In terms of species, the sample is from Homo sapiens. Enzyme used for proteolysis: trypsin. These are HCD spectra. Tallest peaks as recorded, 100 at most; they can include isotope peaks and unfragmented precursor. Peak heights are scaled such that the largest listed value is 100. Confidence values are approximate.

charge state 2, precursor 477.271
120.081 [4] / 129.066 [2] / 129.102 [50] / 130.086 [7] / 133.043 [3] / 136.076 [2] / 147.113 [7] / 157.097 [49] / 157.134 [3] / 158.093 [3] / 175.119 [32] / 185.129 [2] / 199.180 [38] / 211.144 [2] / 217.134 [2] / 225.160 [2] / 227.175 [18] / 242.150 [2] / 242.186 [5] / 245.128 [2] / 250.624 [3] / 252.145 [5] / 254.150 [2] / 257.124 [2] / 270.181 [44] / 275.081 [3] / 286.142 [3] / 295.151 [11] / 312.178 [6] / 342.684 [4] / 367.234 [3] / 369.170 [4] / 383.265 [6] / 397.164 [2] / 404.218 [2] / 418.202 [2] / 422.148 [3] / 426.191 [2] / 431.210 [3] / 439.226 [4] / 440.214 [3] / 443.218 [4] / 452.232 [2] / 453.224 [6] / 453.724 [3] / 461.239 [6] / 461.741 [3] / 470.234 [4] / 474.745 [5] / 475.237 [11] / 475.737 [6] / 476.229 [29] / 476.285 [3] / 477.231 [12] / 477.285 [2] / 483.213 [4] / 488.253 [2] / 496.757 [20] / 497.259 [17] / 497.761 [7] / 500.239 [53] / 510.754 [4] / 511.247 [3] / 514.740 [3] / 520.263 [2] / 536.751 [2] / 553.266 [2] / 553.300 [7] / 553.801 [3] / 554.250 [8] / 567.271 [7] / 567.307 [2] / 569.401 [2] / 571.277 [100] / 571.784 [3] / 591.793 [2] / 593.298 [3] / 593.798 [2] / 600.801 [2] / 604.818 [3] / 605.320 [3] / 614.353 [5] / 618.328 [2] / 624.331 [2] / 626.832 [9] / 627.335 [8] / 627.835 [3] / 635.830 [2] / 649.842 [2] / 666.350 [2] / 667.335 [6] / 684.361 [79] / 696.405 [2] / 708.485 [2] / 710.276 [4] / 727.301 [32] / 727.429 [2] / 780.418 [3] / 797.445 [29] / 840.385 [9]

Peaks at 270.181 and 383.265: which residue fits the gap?
Taking the difference yields 113.084, in agreement with leucine or isoleucine (L/I), residue mass 113.084.

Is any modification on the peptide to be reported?
Yes. Modification entry: carbamylation on the N-terminus.

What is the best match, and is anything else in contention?
[+43.0058]-LLLAGMHR (secure)

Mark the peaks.
y5	571.277
y6	684.361
y4	500.239
a1	129.102
b1	157.097
b2	270.181
int LL-CO	199.180
y1	175.119
y7	797.445
int LL	227.175
y2-NH3	295.151
y5-NH3	554.250
b3	383.265
y6-NH3	667.335
y2	312.178
a2	242.186
y4-NH3	483.213
y6++	342.684
y3	443.218
y5++	286.142
y1-NH3	158.093
int LA-CO	157.134
y4++	250.624
y7-NH3	780.418
int LAG	242.150
int LA	185.129
y3-NH3	426.191
int AG	129.066
int AGMH	397.164

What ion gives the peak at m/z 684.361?
m/z 684.361 is identified as y6, representing the last 6 residues (LAGMHR), charge 1+.

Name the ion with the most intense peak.
m/z 571.277 represents y5, namely the last 5 residues (AGMHR), charge 1+.

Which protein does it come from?
GATOR2 complex protein MIOS (MIOS, Q9NXC5), residues 199 to 206.

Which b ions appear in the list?
b1, b2 and b3.